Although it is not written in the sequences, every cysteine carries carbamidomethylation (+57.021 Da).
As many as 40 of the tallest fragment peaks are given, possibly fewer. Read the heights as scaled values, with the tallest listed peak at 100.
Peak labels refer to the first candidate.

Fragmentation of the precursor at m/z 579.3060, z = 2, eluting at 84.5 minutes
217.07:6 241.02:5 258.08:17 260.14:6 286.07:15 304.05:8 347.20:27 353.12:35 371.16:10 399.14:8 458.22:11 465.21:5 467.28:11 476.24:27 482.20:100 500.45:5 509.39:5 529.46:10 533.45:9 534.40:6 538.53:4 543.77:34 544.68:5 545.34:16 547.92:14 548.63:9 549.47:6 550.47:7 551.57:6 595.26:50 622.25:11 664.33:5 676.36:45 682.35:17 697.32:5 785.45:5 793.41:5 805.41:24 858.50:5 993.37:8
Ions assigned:
260.14 → y2
347.20 → y3
476.24 → y4
676.36 → y6
805.41 → y7
467.28 → y8(2+)
353.12 → b3
482.20 → b4
595.26 → b5
682.35 → b6
545.34 → y5-18
465.21 → b4-17
664.33 → b6-18
793.41 → b7-18
993.37 → b9-18
458.22 → y4-18 or y8-18(2+)
Ranked matches:
- [Gln->pyro-Glu]-QLQEISESLK: 0.99
Mods: cyclisation to pyroglutamate on the N-terminus
Precursor mass error: -0.1 ppm
Cleavages seen: 7 of 9
Protein: Uncharacterized protein (mhp232, Q601H0)
Location: 102-111
Measured neutral mass: 1156.597 Da
Residues whose order the peaks leave open: Q1-L2, L9-K10

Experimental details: Organisms in this study: Mesomycoplasma hyopneumoniae 232 and Mycoplasma feriruminatoris. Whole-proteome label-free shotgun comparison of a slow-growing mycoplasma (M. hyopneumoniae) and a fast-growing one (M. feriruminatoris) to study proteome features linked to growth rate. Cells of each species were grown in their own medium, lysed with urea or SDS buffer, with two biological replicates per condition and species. Sample conditions: strain: 232; material: cells; medium: Hayflick medium without glucose with 0.5% sodium pyruvate; time: 48 h growth. The protease used was trypsin. MS instrument: LTQ Orbitrap Velos | fragmentation: CID. Expect fragment mass errors of up to 0.5 m/z.